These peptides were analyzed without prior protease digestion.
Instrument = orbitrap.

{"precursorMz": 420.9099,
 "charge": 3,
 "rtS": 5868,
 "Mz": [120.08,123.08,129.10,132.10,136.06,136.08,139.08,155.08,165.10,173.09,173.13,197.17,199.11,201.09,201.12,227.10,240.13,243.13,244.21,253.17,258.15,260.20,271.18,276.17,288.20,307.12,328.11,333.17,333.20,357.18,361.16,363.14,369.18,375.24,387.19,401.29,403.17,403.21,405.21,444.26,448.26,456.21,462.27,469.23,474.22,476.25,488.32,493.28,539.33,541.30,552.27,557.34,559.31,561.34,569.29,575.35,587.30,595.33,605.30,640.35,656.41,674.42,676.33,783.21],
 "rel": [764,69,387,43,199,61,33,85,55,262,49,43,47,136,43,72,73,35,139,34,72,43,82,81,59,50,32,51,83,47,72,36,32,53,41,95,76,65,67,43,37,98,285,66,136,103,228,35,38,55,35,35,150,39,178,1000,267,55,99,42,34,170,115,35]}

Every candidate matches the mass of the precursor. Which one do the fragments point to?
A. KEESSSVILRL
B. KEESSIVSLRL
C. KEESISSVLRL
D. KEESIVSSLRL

Which one? D, KEESIVSSLRL.

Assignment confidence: confident, 99%
Fragment assignments:
132.10 y1
240.13 b2-H2O
258.15 b2
271.18 y2-NH3
288.20 y2
369.18 b3-H2O
387.19 b3
401.29 y3
444.26 internal-SSLR
456.21 b4-H2O
474.22 b4
488.32 y4
557.34 y5-H2O
559.31 a5
569.29 b5-H2O
575.35 y5
587.30 b5
656.41 y6-H2O
674.42 y6